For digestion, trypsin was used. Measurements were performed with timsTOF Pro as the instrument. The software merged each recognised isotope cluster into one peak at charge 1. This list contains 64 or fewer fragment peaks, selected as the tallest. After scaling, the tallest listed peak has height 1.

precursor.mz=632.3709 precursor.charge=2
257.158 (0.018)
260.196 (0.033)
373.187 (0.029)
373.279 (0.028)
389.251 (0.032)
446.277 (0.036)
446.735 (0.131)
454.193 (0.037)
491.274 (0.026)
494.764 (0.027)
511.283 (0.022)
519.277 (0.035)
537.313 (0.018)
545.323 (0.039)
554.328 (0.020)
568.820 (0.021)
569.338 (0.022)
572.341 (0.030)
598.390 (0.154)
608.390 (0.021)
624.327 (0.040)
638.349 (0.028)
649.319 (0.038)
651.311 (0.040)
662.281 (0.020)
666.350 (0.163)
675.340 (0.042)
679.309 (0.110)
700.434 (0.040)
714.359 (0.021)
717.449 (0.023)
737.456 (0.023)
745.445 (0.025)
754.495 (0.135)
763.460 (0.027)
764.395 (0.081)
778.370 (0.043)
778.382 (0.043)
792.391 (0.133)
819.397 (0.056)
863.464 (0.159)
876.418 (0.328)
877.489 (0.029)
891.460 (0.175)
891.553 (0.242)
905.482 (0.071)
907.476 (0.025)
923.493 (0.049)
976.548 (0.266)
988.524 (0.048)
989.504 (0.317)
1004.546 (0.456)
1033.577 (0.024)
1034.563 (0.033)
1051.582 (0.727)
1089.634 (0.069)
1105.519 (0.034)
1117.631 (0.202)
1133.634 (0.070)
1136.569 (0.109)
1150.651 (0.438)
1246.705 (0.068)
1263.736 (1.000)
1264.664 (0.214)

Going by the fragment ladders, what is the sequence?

Precursor (2+) at m/z 632.3709: neutral mass 1262.727 Da.

y ions read from the C-terminal end; the starting point is water plus a proton (19.018):
y2 260.196: +241.178 = a gap that could be K + L/I
y3 373.279: +113.083 = L/I
y5 598.390: +225.111 = a gap that could be P + Q
y6 754.495: +156.105 = R
y7 891.553: +137.058 = H
y8 1051.582: +160.029 = C(+57.02)
y9 1150.651: +99.069 = V
Delta (MH+ - last y): 113.08 = L/I

b series, N-terminal end first, starting from the mass of a proton (1.007):
b ion 373.187: +372.180 = an open gap
b ion 666.350: +293.163 = a gap that could be H + R
b ion 891.460: +225.110 = a gap that could be P + Q
b ion 1004.546: +113.086 = L/I
b ion 1117.631: +113.085 = L/I
The whole peptide (MH+ - H2O) lies 128.09 above the last b ion, matching K

Together the steps give LVC[Carbamidomethyl]HR[gap 225.110]LLK, with each open stretch written as its mass. I and L are not distinguished.

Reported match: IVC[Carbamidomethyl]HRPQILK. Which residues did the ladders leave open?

225.110 Da is PQ, whose residues add up to 225.111.
The peptide's calculated mass is 1262.728 Da.

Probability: 99%
Peak identities:
- y2, 260.196
- b3, 373.187
- y3, 373.279
- y7++, 446.277
- int(HRPQ), 519.277
- y5, 598.390
- b5-NH3, 649.319
- b5, 666.350
- y6-NH3, 737.456
- y6, 754.495
- a7, 863.464
- b7, 891.460
- y7, 891.553
- a8, 976.548
- b8, 1004.546
- y8-NH3, 1034.563
- y8, 1051.582
- a9, 1089.634
- b9, 1117.631
- y9-NH3, 1133.634
- y9, 1150.651
- prec, 1263.736